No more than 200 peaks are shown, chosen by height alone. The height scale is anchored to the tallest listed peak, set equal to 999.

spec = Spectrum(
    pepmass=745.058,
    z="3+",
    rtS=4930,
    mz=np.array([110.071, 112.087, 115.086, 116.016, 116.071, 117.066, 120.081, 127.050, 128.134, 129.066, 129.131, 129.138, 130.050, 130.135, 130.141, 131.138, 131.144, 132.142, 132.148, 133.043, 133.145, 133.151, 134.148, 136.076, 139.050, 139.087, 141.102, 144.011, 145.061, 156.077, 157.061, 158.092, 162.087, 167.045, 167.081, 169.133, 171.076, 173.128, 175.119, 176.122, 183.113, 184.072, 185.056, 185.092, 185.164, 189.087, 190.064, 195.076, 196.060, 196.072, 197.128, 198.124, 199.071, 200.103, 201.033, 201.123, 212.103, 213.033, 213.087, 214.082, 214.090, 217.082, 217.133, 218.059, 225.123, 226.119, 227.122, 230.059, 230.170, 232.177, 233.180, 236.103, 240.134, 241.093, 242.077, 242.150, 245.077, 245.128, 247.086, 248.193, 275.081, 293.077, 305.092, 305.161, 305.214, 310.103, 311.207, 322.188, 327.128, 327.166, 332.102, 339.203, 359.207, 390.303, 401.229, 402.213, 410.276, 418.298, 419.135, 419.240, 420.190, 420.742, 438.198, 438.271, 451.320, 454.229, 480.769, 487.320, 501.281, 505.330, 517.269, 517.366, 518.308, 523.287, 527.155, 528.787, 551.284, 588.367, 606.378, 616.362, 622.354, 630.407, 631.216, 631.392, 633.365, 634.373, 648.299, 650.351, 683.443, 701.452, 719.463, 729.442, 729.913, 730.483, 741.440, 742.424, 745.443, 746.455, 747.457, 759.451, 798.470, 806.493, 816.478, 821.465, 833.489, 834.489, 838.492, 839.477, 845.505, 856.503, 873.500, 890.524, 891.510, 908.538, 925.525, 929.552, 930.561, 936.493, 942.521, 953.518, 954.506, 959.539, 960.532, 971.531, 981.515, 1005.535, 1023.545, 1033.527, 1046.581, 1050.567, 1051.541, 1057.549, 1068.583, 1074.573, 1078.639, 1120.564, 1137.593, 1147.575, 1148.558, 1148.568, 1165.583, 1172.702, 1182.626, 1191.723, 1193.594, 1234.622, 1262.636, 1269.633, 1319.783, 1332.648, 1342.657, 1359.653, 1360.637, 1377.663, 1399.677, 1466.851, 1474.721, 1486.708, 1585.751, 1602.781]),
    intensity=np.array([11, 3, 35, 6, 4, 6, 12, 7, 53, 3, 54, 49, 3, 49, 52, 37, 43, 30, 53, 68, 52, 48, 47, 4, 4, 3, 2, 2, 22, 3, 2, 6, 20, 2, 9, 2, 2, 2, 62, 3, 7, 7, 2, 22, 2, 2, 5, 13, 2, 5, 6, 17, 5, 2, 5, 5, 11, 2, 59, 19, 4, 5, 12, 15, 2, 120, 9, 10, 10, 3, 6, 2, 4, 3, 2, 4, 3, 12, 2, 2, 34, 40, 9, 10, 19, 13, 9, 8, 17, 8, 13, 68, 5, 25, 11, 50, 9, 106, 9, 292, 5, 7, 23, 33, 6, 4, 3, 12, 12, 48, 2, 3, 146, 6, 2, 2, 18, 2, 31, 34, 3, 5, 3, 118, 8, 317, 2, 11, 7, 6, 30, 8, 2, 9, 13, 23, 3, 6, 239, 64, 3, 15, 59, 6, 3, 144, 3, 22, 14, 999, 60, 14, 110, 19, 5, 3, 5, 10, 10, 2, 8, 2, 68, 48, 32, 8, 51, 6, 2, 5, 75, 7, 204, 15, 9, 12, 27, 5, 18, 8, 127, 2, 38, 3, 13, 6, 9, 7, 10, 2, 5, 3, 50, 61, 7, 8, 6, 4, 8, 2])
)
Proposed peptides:
1. [TMTpro]-ISELSGC[Carbamidomethyl]NPDPQIVPFR: 99%
Modifications: a TMTpro tag on the N-terminus and carbamidomethylation on C7 | Molecular formula: C92[13C]7H158N24[15N]2O30S | Calculated mass: 2232.1533 Da | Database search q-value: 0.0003 | Neutral mass: 2232.152 Da
Ions assigned:
* 112.087 = immonium R-NH3
* 117.066 = internal-SG-CO
* 120.081 = immonium F
* 127.050 = internal-SG-H2O
* 128.134 = reporter
* 129.131 = reporter
* 129.138 = reporter
* 130.135 = reporter
* 130.141 = reporter
* 131.138 = reporter
* 131.144 = reporter
* 132.142 = reporter
* 132.148 = reporter
* 133.043 = immonium C(cam)
* 133.145 = reporter
* 133.151 = reporter
* 134.148 = reporter
* 145.061 = internal-SG
* 158.092 = y1-NH3
* 169.133 = internal-VP-CO
* 173.128 = internal-LS-CO
* 175.119 = y1
* 176.122 = y1 isotope
* 183.113 = internal-LS-H2O
* 185.092 = internal-PD-CO
* 189.087 = internal-SE-CO
* 190.064 = internal-GC[Carbamidomethyl]-CO
* 197.128 = internal-VP
* 198.124 = internal-PQ-CO
* 199.071 = internal-SE-H2O
* 201.123 = internal-LS
* 212.103 = internal-NP
* 213.087 = internal-PD
* 214.090 = internal-PD isotope
* 217.082 = internal-SE
* 217.133 = internal-PF-CO
* 218.059 = internal-GC[Carbamidomethyl]
* 226.119 = internal-PQ
* 227.122 = internal-PQ isotope
* 242.150 = internal-QI
* 245.128 = internal-PF
* 247.086 = internal-C[Carbamidomethyl]N-CO
* 275.081 = internal-C[Carbamidomethyl]N
* 305.092 = internal-SGC[Carbamidomethyl]
* 305.161 = y2-NH3
* 305.214 = cleaved tag
* 322.188 = y2
* 327.128 = internal-NPD
* 332.102 = internal-GC[Carbamidomethyl]N
* 339.203 = internal-PQI
* 390.303 = a1
* 401.229 = y3-H2O
* 402.213 = y3-NH3
* 418.298 = b1
* 419.135 = internal-SGC[Carbamidomethyl]N
* 419.240 = y3
* 438.198 = internal-PDPQ
* 438.271 = internal-PQIV
* 454.229 = internal-DPQI
* 487.320 = b2-H2O
* 501.281 = y4-NH3
* 505.330 = b2
* 518.308 = y4
* 551.284 = internal-PDPQI
* 606.378 = a3
* 616.362 = b3-H2O
* 631.392 = y5
* 634.373 = b3
* 650.351 = internal-PDPQIV
* 719.463 = a4
* 729.442 = b4-H2O
* 742.424 = y6-NH3
* 747.457 = b4
* 759.451 = y6
* 806.493 = a5
* 816.478 = b5-H2O
* 834.489 = b5
* 839.477 = y7-NH3
* 856.503 = y7
* 873.500 = b6-H2O
* 891.510 = b6
* 953.518 = y8-H2O
* 954.506 = y8-NH3
* 971.531 = y8
* 1023.545 = a7
* 1033.527 = b7-H2O
* 1050.567 = y9-H2O
* 1051.541 = b7
* 1068.583 = y9
* 1137.593 = a8
* 1147.575 = b8-H2O
* 1148.558 = b8-NH3
* 1165.583 = b8
* 1182.626 = y10
* 1262.636 = b9
* 1342.657 = y11
* 1359.653 = b10-H2O
* 1360.637 = b10-NH3
* 1377.663 = b10
* 1399.677 = y12
* 1474.721 = b11
* 1486.708 = y13
* 1585.751 = b12-NH3
* 1602.781 = b12

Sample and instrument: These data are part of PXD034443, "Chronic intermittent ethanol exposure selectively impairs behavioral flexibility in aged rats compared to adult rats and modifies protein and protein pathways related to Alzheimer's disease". Species: Rattus norvegicus. Recorded for this sample: material: hippocampus; time: aged (70 weeks old at start); tmt mix: ethanol gavage and water gavage rats; fraction: 2. The protease used was trypsin. MS used: Q Exactive HF.